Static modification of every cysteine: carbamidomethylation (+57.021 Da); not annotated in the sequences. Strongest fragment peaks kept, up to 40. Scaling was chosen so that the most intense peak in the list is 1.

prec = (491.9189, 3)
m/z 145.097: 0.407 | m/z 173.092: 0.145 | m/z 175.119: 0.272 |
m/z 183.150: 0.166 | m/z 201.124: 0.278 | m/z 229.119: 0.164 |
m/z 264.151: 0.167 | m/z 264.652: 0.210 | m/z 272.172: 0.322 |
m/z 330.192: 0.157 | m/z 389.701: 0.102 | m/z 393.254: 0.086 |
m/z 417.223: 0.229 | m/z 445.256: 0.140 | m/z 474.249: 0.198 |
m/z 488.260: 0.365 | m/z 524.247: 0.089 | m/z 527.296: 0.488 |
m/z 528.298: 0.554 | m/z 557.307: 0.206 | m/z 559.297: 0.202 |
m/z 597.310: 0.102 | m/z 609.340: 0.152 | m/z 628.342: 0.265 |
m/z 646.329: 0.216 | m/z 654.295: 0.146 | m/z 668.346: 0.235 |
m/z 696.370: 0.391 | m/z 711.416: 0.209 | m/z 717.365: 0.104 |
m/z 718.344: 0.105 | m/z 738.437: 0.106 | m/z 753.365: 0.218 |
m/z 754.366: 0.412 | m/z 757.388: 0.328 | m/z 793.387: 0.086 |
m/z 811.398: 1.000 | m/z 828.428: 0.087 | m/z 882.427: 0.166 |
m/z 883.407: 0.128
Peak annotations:
mz,ion
811.398,b8-NH3
488.260,y5
757.388,b7
175.119,y1
628.342,b6
417.223,y4
646.329,y7
557.307,b5
559.297,y6
717.365,y8
828.428,b8
Proposed peptides: {"RDLTAAEASAAANGR": "almost certain, 99%"}
Modifications: none
Precursor error: +1.2 ppm
Backbone bonds with an ion: 8 of 14
Protein match: tRNA pseudouridine synthase B (truB, P9WHP7)
Protein positions: 239-253
Precursor neutral mass: 1472.735 Da

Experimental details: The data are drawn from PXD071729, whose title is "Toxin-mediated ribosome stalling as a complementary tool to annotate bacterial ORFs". The sample analysed here came from Mycobacterium tuberculosis H37Rv. Digested with trypsin. The instrument in this experiment was Orbitrap Eclipse.